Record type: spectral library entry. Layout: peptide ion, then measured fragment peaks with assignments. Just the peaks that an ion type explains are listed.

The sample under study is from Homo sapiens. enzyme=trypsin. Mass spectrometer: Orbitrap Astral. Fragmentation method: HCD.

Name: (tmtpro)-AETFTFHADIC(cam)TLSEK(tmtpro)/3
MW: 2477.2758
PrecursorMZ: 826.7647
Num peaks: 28
110.071 100 imm(H)
120.080 47 imm(F)
305.213 21 intact tag
324.130 9 internal HAD
376.252 6 b1
451.318 40 y1
471.199 6 internal FHAD
505.291 25 b2
569.797 24 b7++
580.364 23 y2
605.311 18 b8++
606.343 12 b3
662.825 70 b9++
667.394 37 y3
719.369 12 b10++
735.398 6 b4-H2O
753.410 32 b4
780.482 9 y4
804.403 8 y11-NH3++
836.446 18 b5-H2O
840.900 6 b12-H2O++
854.457 27 b5
881.522 6 y5
983.515 20 b6-H2O
1001.518 20 b6
1041.575 12 y6
1154.643 8 y7
1340.699 14 y9
Confidence: 99%

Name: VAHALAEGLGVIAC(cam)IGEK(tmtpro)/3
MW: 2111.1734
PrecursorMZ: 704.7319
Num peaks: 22
110.071 22 imm(H)
281.679 12 y2-H2O++
305.216 9 intact tag
308.170 14 b3
379.208 16 b4
431.747 8 b9++
451.318 43 y1
492.291 8 b5
509.791 9 b11++
563.328 16 b6
580.359 23 y2
637.383 100 y3
673.889 8 y10-NH3++
692.372 18 b7
749.392 18 b8
750.470 19 y4
862.472 24 b9
910.496 15 y5
919.499 80 b10
990.576 9 a11
1007.050 8 y17++
1018.563 29 b11
Confidence: 99%